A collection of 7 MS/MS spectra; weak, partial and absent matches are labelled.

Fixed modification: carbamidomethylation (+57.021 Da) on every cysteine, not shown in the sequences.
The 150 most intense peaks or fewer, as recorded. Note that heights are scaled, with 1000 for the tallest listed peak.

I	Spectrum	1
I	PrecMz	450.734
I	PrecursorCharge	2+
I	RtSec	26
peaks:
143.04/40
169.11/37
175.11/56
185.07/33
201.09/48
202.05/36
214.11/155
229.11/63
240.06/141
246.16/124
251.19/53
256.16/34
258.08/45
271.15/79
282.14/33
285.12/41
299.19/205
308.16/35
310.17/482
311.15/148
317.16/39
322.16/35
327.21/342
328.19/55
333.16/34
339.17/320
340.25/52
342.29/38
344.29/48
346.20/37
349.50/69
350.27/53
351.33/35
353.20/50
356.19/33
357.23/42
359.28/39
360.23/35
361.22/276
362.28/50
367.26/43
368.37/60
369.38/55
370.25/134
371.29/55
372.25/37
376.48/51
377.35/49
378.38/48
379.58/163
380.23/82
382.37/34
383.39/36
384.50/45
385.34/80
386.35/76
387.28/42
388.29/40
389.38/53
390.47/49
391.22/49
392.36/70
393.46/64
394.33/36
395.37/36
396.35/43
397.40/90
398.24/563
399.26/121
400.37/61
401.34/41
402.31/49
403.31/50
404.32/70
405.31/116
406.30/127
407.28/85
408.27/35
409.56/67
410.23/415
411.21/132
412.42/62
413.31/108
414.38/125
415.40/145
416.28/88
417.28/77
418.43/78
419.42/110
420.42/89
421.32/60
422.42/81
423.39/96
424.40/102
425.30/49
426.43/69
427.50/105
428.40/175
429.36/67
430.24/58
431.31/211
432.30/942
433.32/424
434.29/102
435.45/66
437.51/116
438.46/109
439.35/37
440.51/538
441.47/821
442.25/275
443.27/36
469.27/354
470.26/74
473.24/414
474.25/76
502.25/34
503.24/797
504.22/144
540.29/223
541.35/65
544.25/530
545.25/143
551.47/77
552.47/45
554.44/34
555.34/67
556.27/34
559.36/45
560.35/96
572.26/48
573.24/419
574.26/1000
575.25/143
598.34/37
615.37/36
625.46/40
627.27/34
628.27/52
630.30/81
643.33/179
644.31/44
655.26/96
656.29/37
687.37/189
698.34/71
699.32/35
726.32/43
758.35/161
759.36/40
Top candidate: no reliable match

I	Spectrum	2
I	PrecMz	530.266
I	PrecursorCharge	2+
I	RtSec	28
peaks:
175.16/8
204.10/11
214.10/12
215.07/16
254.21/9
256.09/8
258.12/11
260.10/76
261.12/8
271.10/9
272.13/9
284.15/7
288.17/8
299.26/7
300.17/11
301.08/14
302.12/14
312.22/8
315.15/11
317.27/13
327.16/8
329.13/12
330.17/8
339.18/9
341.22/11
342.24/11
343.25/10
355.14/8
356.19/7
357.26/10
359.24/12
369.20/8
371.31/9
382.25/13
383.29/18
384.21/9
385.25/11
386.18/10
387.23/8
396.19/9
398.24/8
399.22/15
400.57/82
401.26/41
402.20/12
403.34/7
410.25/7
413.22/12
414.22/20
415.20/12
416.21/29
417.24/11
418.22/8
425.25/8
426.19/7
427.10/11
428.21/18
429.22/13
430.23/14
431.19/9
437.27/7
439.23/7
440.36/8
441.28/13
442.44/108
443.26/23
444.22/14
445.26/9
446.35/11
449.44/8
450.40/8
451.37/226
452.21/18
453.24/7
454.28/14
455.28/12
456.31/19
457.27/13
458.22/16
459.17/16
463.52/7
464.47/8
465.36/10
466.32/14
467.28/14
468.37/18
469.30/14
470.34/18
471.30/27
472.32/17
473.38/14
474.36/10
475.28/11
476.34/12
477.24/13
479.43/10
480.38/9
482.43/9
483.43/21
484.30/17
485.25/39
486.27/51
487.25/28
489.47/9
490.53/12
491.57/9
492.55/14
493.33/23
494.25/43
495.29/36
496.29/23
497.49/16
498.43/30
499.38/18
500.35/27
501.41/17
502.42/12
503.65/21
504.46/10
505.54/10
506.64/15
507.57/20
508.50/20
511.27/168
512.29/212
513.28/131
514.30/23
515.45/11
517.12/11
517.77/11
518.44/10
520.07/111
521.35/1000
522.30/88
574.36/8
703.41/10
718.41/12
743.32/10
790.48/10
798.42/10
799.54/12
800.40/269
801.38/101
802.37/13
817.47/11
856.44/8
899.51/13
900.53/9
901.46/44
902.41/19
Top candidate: SATPEQELGK (leaning)
Annotated peaks:
y7 800.40
y7²⁺ 400.57
y8 901.46
y8²⁺ 451.37
b3 260.10
b5 486.27
y8-H2O²⁺ 442.44
parent-H2O²⁺ 521.35
y7 isotope 801.38
y8 isotope 902.41

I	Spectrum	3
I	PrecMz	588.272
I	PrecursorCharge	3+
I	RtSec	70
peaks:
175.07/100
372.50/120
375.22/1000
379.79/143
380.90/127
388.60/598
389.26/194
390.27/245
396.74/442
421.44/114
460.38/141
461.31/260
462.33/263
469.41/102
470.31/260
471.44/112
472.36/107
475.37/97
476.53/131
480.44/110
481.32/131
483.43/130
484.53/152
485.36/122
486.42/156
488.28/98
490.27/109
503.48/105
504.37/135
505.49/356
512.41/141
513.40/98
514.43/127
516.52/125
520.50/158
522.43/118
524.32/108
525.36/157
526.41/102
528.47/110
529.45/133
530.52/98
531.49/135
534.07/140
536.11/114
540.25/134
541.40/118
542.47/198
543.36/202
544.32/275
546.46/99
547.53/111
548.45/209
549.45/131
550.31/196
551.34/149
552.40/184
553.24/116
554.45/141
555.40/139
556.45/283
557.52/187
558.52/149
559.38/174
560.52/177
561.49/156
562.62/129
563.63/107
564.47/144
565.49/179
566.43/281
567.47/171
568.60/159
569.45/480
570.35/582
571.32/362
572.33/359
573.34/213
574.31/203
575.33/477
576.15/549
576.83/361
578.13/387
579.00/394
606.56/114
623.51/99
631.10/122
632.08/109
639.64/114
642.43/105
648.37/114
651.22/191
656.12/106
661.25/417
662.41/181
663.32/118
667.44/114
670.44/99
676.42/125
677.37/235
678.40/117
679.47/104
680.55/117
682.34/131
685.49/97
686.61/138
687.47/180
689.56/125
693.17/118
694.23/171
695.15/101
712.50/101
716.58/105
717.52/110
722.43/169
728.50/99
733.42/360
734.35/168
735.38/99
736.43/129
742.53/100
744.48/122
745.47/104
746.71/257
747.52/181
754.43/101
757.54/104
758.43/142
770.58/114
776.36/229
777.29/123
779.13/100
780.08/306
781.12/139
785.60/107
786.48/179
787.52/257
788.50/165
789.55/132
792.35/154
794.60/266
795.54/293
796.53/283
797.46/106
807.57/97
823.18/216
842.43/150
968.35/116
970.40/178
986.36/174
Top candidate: none found

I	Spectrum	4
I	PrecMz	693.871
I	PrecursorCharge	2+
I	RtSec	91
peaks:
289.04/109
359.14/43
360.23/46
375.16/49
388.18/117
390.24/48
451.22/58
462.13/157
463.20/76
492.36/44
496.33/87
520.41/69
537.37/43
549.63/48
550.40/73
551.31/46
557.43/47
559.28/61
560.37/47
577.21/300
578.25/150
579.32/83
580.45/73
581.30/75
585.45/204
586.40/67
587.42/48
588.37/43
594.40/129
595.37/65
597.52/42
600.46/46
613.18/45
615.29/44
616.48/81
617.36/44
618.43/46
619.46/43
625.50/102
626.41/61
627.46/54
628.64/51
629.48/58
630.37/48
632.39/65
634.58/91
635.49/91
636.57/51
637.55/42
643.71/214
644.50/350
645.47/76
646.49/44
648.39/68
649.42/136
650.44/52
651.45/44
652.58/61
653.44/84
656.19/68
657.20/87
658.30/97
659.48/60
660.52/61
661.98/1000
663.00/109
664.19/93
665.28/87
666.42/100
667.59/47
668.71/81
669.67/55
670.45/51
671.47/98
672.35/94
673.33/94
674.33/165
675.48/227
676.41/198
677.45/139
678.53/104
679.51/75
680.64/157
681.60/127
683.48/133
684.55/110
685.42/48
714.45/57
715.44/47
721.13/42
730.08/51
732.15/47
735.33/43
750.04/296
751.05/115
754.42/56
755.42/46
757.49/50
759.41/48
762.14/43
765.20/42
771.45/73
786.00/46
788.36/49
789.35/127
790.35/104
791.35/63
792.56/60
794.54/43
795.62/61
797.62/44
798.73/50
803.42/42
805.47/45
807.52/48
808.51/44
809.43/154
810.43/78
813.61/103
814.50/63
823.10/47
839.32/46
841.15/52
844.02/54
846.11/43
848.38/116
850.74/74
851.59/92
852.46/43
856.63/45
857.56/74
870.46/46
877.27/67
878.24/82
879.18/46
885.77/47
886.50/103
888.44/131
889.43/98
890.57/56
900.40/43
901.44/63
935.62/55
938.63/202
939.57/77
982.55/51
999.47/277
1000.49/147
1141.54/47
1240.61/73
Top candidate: none found

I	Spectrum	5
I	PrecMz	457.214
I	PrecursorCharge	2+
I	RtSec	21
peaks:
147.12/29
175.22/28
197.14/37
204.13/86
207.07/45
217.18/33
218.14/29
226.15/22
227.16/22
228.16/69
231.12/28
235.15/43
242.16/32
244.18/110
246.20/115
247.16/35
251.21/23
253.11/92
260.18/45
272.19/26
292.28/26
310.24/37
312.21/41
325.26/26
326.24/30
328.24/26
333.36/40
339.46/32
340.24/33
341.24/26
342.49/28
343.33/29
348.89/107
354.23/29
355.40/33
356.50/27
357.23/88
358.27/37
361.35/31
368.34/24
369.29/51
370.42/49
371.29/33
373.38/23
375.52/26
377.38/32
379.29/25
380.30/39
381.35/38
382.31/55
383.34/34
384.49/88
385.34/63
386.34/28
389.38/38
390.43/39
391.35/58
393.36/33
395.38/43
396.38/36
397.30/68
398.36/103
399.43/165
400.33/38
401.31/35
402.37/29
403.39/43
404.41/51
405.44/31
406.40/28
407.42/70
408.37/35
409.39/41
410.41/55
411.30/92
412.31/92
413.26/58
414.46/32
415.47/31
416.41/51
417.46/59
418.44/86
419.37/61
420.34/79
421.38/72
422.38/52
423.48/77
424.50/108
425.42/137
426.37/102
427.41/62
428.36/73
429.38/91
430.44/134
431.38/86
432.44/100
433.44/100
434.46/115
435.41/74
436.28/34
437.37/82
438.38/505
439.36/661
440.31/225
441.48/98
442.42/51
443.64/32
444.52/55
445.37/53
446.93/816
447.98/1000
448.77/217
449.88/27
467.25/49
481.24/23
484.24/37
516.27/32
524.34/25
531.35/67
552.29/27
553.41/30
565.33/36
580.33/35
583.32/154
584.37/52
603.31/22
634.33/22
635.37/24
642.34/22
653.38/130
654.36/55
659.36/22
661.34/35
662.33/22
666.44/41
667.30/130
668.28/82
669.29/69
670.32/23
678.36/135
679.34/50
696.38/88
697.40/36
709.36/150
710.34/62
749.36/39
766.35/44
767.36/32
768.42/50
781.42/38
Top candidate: no confident match

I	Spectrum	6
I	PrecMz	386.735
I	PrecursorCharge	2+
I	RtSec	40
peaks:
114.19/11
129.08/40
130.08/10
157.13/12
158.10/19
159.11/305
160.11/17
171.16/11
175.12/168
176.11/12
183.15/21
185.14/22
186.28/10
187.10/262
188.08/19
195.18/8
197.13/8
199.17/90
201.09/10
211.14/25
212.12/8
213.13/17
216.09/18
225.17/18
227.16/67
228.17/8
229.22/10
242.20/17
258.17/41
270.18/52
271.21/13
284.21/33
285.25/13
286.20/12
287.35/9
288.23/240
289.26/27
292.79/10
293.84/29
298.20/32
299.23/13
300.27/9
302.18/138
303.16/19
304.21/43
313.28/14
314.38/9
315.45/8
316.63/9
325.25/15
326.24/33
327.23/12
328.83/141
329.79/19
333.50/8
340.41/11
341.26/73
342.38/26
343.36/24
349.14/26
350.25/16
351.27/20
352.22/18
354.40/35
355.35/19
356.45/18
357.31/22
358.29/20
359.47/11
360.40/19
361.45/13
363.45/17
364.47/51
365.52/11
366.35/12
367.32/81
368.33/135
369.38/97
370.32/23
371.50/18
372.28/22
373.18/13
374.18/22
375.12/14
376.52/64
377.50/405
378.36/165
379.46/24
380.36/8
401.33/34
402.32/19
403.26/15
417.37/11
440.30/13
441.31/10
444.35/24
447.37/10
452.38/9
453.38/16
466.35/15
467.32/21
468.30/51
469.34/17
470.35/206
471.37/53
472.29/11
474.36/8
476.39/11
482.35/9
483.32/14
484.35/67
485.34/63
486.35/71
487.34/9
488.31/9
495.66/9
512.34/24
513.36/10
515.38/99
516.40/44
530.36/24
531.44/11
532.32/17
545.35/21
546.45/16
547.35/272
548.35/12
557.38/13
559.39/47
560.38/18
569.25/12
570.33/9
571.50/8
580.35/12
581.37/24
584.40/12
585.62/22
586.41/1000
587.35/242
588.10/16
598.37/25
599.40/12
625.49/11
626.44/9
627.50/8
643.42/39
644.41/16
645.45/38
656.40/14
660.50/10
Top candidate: SVANIIR (fairly confident)
Modifications: none; Intensity explained: 46%; Backbone bonds with an ion: 5 of 6
Annotated peaks:
y1 175.12
y2 288.23
y3 401.33
y4 515.38
y5 586.41
b2 187.10
b3 258.17
b4 372.28
b5 485.34
b6 598.37
y2-H2O 270.18
b5-H2O 467.32
b5-NH3 468.30
b6-NH3 581.37
a2 159.11
parent-H2O²⁺ 377.50
b5-NH3 isotope 469.34
y4 isotope 516.40
y5 isotope 587.35
b6 isotope 599.40

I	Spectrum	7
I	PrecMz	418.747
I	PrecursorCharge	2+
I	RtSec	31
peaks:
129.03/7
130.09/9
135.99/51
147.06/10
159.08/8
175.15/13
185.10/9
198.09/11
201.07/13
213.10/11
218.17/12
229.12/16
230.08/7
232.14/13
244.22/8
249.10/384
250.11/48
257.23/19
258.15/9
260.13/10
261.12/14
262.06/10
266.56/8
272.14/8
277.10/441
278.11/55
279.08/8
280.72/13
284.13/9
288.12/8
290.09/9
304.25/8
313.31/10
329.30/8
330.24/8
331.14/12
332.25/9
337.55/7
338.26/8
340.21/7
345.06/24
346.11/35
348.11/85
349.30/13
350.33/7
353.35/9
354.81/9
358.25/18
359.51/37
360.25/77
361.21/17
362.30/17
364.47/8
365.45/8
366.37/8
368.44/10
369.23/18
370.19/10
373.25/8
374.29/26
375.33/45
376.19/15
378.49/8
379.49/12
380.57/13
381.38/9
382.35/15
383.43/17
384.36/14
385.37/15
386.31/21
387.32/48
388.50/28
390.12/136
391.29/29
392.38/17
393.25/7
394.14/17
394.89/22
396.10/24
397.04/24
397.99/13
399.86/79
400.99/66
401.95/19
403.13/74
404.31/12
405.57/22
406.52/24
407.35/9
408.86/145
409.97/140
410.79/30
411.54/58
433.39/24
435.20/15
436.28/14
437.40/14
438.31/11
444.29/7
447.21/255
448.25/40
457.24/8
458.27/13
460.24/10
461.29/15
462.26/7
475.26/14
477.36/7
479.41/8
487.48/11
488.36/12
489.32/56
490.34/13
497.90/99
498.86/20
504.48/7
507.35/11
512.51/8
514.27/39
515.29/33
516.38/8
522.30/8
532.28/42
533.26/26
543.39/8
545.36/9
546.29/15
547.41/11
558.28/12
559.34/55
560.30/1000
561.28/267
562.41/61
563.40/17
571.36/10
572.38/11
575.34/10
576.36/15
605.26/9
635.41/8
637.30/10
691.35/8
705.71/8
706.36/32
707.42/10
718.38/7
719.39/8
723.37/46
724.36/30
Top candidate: LYIVSNK (fairly confident)
Modifications: none; Intensity explained: 51%; Backbone bonds with an ion: 4 of 6
Annotated peaks:
y3 348.11
y4 447.21
y5 560.30
y6 723.37
b2 277.10
b3 390.12
b4 489.32
y6-NH3 706.36
a2 249.10
Y immonium 135.99
b3 isotope 391.29
y4 isotope 448.25
b4 isotope 490.34
y5 isotope 561.28
y6-NH3 isotope 707.42

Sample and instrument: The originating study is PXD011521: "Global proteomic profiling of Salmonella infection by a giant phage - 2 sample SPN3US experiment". Enzyme used for proteolysis: trypsin. The measurements were made on LTQ Orbitrap Velos. Fragment m/z values are accurate only to about 0.5.